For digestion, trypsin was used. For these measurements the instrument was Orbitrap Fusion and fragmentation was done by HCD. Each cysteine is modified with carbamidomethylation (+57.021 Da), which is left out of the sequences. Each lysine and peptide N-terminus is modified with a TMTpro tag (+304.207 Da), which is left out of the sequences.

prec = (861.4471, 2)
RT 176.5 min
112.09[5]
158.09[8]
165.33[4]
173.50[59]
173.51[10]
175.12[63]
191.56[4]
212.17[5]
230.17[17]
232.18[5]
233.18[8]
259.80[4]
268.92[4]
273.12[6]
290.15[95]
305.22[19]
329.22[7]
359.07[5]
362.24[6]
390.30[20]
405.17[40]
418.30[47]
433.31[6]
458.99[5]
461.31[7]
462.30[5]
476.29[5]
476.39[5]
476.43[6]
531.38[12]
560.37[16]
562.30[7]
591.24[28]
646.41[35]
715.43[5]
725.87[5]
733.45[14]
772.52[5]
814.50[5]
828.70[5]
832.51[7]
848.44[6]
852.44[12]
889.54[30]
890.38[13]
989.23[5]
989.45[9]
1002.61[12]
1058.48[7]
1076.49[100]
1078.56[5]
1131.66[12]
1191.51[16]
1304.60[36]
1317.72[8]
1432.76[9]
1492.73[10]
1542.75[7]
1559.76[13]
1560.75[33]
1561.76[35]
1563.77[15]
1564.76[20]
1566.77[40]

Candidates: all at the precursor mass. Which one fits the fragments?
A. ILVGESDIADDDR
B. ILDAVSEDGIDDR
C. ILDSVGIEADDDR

Answer: C, ILDSVGIEADDDR.

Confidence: confident
Peaks accounted for:
m/z 112.09: immonium R-NH3
m/z 158.09: y1-NH3
m/z 175.12: y1
m/z 273.12: y2-NH3
m/z 290.15: y2
m/z 305.22: cleaved tag
m/z 390.30: a1
m/z 405.17: y3
m/z 418.30: b1
m/z 531.38: b2
m/z 591.24: y5
m/z 646.41: b3
m/z 715.43: b4-H2O
m/z 733.45: b4
m/z 814.50: b5-H2O
m/z 832.51: b5
m/z 852.44: precursor-H2O^2+
m/z 889.54: b6
m/z 890.38: y8
m/z 989.45: y9
m/z 1002.61: b7
m/z 1058.48: y10-H2O
m/z 1076.49: y10
m/z 1131.66: b8
m/z 1191.51: y11
m/z 1304.60: y12
m/z 1317.72: b10
m/z 1432.76: b11